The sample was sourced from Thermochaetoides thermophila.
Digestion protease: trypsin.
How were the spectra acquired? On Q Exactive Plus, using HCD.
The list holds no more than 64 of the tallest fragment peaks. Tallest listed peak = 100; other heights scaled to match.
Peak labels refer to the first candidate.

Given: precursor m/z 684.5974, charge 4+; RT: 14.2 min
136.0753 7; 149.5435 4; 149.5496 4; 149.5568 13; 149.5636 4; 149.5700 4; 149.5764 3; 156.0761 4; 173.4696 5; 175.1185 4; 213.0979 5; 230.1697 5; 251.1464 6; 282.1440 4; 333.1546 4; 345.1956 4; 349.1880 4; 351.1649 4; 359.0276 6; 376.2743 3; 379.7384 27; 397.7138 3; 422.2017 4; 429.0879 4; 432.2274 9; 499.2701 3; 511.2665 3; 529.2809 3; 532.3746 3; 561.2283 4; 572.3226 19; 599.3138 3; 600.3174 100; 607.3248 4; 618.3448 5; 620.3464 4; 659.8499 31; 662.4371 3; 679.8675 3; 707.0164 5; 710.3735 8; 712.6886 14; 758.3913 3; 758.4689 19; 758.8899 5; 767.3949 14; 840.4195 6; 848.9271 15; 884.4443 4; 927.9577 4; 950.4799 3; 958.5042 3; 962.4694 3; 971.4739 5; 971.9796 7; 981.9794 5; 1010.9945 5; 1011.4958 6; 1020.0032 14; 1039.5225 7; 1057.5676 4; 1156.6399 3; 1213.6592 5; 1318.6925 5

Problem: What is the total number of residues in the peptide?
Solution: 21 residues in total.

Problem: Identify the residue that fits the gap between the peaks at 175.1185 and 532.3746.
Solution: The observed gap, 357.2561, agrees with the residue mass of lysine (K) with a TMT 6/10/11-plex tag, 357.2579.

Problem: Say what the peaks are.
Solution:
175.12	y1 +R
532.37	y2 +K(+229.16)
758.47	y4 +PE
379.74	y4++
1318.69	y9
659.85	y9++
710.37	y10++ +T
767.39	y11++ +N
848.93	y12++ +Y
884.44	y13++ +A
927.96	y14++ +S
971.47	y15++ +S
1020.00	y16++ +P
712.69	y17+++ +P
345.20	b1 +(+229.16)-D
432.23	b2 +S
529.28	b3 +P
600.32	b4 +A
1039.52	b9
758.39	y11-H2O++
840.42	y12-NH3++
962.47	y15-H2O++
1010.99	y16-H2O++
1011.50	y16-NH3++
511.27	b3-H2O
950.48	b8-H2O
572.32	a4
282.14	internal PPS
561.23	internal PYQGD
136.08	Y immonium
230.17	intact tag
758.89	y11-H2O++ iso1
971.98	y15++ iso1

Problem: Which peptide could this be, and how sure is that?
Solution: (+229.16)-DSPAPPSSAYNTPYQGDPEK(+229.16)R [confident]

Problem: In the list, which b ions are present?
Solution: b1, b2, b3, b4 and b9.